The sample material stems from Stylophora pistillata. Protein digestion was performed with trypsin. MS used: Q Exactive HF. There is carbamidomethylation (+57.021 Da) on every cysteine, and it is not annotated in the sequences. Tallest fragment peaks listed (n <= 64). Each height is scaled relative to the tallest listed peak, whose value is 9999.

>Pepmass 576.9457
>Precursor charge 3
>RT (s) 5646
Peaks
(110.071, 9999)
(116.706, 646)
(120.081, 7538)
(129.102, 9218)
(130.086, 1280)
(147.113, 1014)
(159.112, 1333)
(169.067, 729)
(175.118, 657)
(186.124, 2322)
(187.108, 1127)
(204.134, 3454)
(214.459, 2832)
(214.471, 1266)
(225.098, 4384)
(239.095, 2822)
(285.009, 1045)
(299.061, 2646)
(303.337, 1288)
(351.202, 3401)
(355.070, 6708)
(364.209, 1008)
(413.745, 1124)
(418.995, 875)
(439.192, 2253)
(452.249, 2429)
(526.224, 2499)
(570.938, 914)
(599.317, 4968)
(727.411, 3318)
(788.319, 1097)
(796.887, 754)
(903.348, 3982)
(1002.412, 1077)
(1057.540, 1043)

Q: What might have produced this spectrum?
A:
1. HSVDSFDDVKFTFGK - 99%

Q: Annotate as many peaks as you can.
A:
Imm-H: 110.071
Imm-F: 120.081
y1-H2O: 129.102
y1-NH3: 130.086
y1: 147.113
y2-H2O: 186.124
y2-NH3: 187.108
y2: 204.134
b2: 225.098
y3: 351.202
y6++: 364.209
y7++: 413.745
b4: 439.192
y4: 452.249
b5: 526.224
p-H2O+++: 570.938
y5: 599.317
y6: 727.411
b7: 788.319
b8: 903.348
b9: 1002.412

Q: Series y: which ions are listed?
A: y1, y2, y3, y4, y5, y6 and y7.

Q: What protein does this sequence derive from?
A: Uncharacterized protein (AWC38_SpisGene3547, A0A2B4SRX6), residues 163 to 177; number of other genes with the same peptide: 1.